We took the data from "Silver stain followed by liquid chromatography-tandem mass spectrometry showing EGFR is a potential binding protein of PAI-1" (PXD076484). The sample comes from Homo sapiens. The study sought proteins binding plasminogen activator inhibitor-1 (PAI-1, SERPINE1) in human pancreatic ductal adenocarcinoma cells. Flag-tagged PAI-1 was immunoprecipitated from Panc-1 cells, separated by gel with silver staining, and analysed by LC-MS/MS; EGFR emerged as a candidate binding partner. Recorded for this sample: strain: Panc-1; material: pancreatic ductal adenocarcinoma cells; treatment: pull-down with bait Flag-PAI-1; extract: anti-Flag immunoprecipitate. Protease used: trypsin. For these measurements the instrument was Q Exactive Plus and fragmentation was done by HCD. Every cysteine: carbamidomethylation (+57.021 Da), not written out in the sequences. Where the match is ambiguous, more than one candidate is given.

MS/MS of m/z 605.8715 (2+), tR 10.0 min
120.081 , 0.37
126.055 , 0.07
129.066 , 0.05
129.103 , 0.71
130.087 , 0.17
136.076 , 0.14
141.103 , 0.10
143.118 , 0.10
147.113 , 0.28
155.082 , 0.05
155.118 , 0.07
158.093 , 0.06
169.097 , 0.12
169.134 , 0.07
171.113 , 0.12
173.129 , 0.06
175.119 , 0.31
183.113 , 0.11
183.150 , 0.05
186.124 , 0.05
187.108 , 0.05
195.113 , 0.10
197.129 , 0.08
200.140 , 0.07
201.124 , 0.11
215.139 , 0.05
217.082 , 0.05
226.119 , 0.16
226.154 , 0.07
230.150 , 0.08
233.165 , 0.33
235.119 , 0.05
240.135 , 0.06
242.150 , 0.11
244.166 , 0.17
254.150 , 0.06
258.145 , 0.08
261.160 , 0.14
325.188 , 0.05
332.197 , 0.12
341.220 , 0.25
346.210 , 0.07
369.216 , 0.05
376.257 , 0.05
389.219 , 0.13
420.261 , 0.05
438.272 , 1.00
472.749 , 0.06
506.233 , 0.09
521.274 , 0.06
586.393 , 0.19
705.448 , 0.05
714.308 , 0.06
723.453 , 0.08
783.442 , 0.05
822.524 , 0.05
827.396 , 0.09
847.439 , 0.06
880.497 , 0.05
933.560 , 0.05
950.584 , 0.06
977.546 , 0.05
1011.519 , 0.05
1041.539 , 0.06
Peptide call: FIQVHPITKK [0.99]
Mods: none | Elemental formula: C58H95N15O13 | Monoisotopic mass: 1209.7234 Da | Mass error: +4.2 ppm | Share of listed intensity explained: 37% | Bonds covered: 6 of 9 | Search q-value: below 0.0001 | Taxon: Homo sapiens | Order taken from the database: F1-I2, P6-I7, T8-K9
Annotated peaks: 120.08 F immonium; 129.10 y1-18; 130.09 y1-17; 147.11 y1; 233.17 a2; 261.16 b2; 341.22 internal IQV; 376.26 y3; 389.22 b3; 586.39 y5; 705.45 y6-18; 723.45 y6; 822.52 y7; 933.56 y8-17; 950.58 y8